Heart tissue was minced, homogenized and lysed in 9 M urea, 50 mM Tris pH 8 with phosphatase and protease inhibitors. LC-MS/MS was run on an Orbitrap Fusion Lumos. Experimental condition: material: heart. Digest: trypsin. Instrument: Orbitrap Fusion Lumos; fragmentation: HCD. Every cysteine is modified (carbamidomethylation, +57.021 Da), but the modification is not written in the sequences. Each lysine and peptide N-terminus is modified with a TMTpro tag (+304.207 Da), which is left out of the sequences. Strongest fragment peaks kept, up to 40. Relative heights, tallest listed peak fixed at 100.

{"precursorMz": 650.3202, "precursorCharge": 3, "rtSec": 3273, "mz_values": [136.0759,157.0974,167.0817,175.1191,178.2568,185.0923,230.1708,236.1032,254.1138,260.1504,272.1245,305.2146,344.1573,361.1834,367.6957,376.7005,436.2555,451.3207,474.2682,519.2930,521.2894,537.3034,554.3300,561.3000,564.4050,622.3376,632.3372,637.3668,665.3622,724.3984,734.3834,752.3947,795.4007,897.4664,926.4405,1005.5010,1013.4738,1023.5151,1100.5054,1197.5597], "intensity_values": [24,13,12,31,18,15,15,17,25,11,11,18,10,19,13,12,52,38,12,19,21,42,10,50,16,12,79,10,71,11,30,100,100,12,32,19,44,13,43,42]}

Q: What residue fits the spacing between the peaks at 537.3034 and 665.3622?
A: The two peaks differ by 128.0588; this matches glutamine (Q), residue mass 128.0586.

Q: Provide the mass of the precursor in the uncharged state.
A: 1947.939 Da, calculated as (m/z − 1.00728) × 3.

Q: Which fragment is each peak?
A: 175.12 [y1]; 361.18 [y3]; 474.27 [y4]; 561.30 [y5]; 632.34 [y6]; 795.40 [y7]; 926.44 [y8]; 1013.47 [y9]; 1100.51 [y10]; 1197.56 [y11]; 436.26 [b1]; 537.30 [b2]; 665.36 [b3]; 752.39 [b4]; 1023.52 [b7]; 344.16 [y3-17]; 519.29 [b2-18]; 734.38 [b4-18]; 1005.50 [b7-18]; 637.37 [a3]; 724.40 [a4]; 157.10 [int SP-28]; 167.08 [int SP-18]; 185.09 [int SP]; 254.11 [int SPS-18]; 272.12 [int SPS]; 136.08 [Imm-Y]; 305.21 [tag ion]

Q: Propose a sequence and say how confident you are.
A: MTQSPSSMYASLGER
Conf.: 99%
Not ruled out: none close

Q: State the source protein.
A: Ig kappa chain V-V region T1 (P01637), residues 24 to 38 (not unique: other genes encoding it, 5).

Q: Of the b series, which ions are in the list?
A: b1, b2, b3, b4 and b7.